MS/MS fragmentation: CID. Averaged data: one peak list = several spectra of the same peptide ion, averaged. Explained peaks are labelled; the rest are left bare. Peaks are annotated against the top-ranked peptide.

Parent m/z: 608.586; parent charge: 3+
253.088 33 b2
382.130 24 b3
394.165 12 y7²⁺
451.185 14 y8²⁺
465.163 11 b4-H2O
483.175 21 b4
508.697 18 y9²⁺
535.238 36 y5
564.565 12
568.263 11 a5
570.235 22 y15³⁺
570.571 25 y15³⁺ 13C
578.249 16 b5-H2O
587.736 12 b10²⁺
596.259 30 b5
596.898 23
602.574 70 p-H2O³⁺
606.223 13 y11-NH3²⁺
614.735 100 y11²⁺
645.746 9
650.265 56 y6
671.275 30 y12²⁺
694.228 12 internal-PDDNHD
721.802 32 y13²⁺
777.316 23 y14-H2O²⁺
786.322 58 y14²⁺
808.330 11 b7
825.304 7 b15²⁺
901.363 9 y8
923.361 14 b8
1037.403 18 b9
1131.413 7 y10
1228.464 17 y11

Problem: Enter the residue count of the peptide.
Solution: The peptide has 16 residues.

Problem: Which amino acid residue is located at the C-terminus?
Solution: R (arginine).

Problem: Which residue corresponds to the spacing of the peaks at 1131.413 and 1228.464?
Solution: The two peaks differ by 97.051; this matches proline (P), residue mass 97.053.

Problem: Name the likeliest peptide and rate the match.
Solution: DHETLPDDNHDGSTDR (prob. 99%)